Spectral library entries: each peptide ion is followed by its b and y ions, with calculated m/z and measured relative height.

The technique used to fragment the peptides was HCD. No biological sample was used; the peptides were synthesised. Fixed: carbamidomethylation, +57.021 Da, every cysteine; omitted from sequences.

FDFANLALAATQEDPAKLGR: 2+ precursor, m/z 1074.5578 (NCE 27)
picco 232.14: 16 y2
picco 345.22: 16 y3
picco 410.17: 11 b3
picco 595.25: 11 b5
picco 641.41: 100 y6
picco 708.34: 21 b6
picco 756.44: 16 y7
picco 777.44: 5 y15++
picco 779.37: 21 b7
picco 834.46: 11 y16++
picco 869.98: 11 y17++
picco 885.48: 16 y8
picco 892.46: 16 b8
picco 943.51: 26 y18++
picco 963.49: 16 b9
picco 1013.54: 16 y9
picco 1034.53: 11 b10
picco 1114.59: 42 y10
picco 1185.62: 68 y11
picco 1256.66: 79 y12
picco 1369.74: 53 y13
picco 1440.78: 58 y14
picco 1507.71: 5 b14
picco 1553.86: 11 y15
picco 1667.91: 5 y16

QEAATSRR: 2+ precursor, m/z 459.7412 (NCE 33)
picco 175.12: 100 y1
picco 258.11: 19 b2
picco 295.67: 8 y5++
picco 329.15: 15 b3
picco 331.19: 35 y6++
picco 372.69: 13 b7++
picco 418.25: 11 y3
picco 519.30: 8 y4
picco 590.34: 10 y5
picco 661.37: 26 y6
picco 744.36: 18 b7

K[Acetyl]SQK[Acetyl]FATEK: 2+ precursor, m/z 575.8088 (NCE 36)
picco 147.11: 83 y1
picco 258.14: 81 b2
picco 276.16: 34 y2
picco 298.16: 83 y5++
picco 377.20: 54 y3
picco 386.20: 83 b3
picco 448.24: 65 y4
picco 556.31: 24 b4
picco 595.31: 67 y5
picco 703.38: 16 b5
picco 765.41: 67 y6
picco 774.41: 7 b6
picco 875.46: 8 b7
picco 893.47: 25 y7
picco 980.50: 100 y8

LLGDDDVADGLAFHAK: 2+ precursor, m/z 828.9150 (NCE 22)
picco 227.18: 29 b2
picco 355.21: 14 y3
picco 502.28: 29 y4
picco 573.31: 43 y5
picco 629.28: 14 b6
picco 686.40: 14 y6
picco 715.83: 100 y14++
picco 743.42: 43 y7
picco 772.37: 29 y15++
picco 858.45: 29 y8
picco 914.41: 29 b9
picco 929.48: 71 y9
picco 1028.55: 14 y10
picco 1143.58: 14 y11
picco 1430.65: 43 y14

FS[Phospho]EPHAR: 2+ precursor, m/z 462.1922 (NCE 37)
picco 175.12: 20 y1
picco 240.64: 47 y4++
picco 246.16: 17 y2
picco 383.21: 26 y3
picco 480.27: 100 y4
picco 609.31: 4 y5

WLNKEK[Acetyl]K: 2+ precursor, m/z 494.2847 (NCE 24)
picco 147.11: 20 y1
picco 300.17: 28 b2
picco 317.22: 42 y2
picco 344.70: 14 y5++
picco 401.25: 12 y6++
picco 414.21: 4 b3
picco 446.26: 10 y3
picco 542.31: 11 b4
picco 574.36: 12 y4
picco 671.35: 28 b5
picco 688.40: 100 y5
picco 801.48: 36 y6
picco 841.46: 17 b6

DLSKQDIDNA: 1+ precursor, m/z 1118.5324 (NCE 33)
picco 204.10: 4 y2
picco 229.12: 22 b2
picco 316.15: 17 b3
picco 319.12: 2 y3
picco 444.25: 19 b4
picco 547.24: 2 y5
picco 572.30: 80 b5
picco 675.29: 10 y6
picco 687.33: 100 b6
picco 800.41: 32 b7
picco 803.39: 19 y7
picco 890.42: 14 y8
picco 915.44: 27 b8
picco 1003.51: 3 y9
picco 1029.48: 9 b9

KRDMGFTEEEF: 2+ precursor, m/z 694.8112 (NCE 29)
picco 166.09: 36 y1
picco 285.20: 4 b2
picco 295.13: 7 y2
picco 368.18: 2 b6++
picco 400.23: 9 b3
picco 418.71: 6 b7++
picco 424.17: 5 y3
picco 483.23: 25 b8++
picco 531.27: 4 b4
picco 547.75: 63 b9++
picco 588.29: 7 b5
picco 612.27: 100 b10++
picco 654.26: 3 y5
picco 735.36: 26 b6
picco 836.41: 13 b7
picco 965.45: 35 b8
picco 1094.49: 36 b9
picco 1223.54: 11 b10

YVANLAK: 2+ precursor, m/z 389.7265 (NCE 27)
picco 147.11: 5 y1
picco 218.15: 13 y2
picco 263.14: 11 b2
picco 331.23: 8 y3
picco 445.28: 6 y4
picco 516.31: 100 y5
picco 615.38: 34 y6

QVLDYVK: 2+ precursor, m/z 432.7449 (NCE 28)
picco 147.11: 55 y1
picco 228.13: 8 b2
picco 246.18: 24 y2
picco 319.18: 25 y5++
picco 368.72: 2 y6++
picco 409.24: 48 y3
picco 456.25: 1 b4
picco 524.27: 86 y4
picco 637.36: 100 y5
picco 718.38: 2 b6
picco 736.42: 9 y6

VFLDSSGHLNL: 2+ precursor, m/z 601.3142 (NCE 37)
picco 132.10: 5 y1
picco 246.14: 4 y2
picco 247.14: 100 b2
picco 359.23: 2 y3
picco 360.23: 3 b3
picco 496.29: 22 y4
picco 553.31: 13 y5
picco 640.34: 12 y6
picco 727.37: 27 y7
picco 842.40: 50 y8
picco 843.40: 16 b8
picco 955.48: 41 y9
picco 956.48: 13 b9
picco 1102.55: 10 y10

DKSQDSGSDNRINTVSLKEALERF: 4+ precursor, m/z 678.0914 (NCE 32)
picco 166.09: 56 y1
picco 226.12: 62 y3++
picco 244.13: 38 b2
picco 322.19: 6 y2
picco 331.16: 12 b3
picco 446.75: 25 y7++
picco 451.23: 19 y3
picco 546.81: 12 y9++
picco 564.31: 19 y4
picco 574.25: 12 b5
picco 597.34: 56 y15+++
picco 635.35: 50 y5
picco 649.32: 25 b18+++
picco 683.70: 6 y18+++
picco 692.34: 12 b19+++
picco 709.32: 12 b13++
picco 712.71: 44 y19+++
picco 751.05: 31 y20+++
picco 759.84: 12 b14++
picco 764.39: 94 y6
picco 793.73: 25 y21+++
picco 809.38: 12 b15++
picco 822.75: 100 y22+++
picco 852.89: 19 b16++
picco 892.49: 25 y7
picco 909.43: 12 b17++
picco 920.36: 12 b9
picco 1068.56: 12 y19++
picco 1092.60: 19 y9
picco 1126.07: 19 y20++

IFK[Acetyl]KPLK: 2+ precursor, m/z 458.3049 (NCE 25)
picco 147.11: 13 y1
picco 260.20: 2 y2
picco 261.16: 24 b2
picco 328.23: 6 y5++
picco 357.25: 20 y3
picco 385.25: 2 b6++
picco 401.76: 78 y6++
picco 431.27: 15 b3
picco 485.34: 19 y4
picco 559.36: 2 b4
picco 655.45: 100 y5
picco 769.50: 11 b6
picco 802.52: 63 y6

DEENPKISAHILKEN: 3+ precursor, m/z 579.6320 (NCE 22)
picco 133.06: 14 y1
picco 245.08: 43 b2
picco 374.12: 29 b3
picco 377.22: 29 y6++
picco 503.28: 43 y4
picco 561.26: 100 b10++
picco 616.37: 57 y5
picco 617.81: 43 b11++
picco 625.37: 71 y11++
picco 682.39: 29 y12++
picco 738.40: 43 b13++
picco 746.91: 57 y13++
picco 802.92: 29 b14++